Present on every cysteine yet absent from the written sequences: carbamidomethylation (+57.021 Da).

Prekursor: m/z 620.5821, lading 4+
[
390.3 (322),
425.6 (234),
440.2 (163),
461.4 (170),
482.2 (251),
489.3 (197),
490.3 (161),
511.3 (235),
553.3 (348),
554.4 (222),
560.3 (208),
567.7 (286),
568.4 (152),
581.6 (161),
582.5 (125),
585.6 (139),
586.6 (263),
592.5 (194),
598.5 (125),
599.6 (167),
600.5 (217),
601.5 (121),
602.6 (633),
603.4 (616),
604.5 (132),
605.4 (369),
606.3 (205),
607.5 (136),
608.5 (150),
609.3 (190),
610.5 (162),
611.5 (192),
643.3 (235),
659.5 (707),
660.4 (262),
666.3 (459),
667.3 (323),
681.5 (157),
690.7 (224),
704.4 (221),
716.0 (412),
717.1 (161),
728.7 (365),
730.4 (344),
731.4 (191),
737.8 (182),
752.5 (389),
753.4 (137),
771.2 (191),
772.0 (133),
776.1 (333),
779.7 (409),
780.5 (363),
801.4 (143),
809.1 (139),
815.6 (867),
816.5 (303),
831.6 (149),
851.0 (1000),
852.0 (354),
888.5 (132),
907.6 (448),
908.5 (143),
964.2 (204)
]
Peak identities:
| m/z | ion |
|---|---|
| 440.2 | y3 |
| 482.2 | b6 |
| 553.3 | y4 or b7 |
| 605.4 | y16+++ |
| 659.5 | y11++ |
| 666.3 | b8 |
| 716.0 | y12++ |
| 753.4 | y6 |
| 776.1 | y22+++ |
| 779.7 | y13++ |
| 815.6 | y14++ |
| 851.0 | y15++ |
| 907.6 | y16++ |
| 964.2 | y17++ or b20++ |
Interpretation: (+26.02)-AGAANAALLAAQILAQHDAELHQR
Match probability: 50%

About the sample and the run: The protein sample was treated with trypsin for digestion. Run on LTQ Orbitrap Velos. The fragment scans are low resolution (about ±0.5 m/z).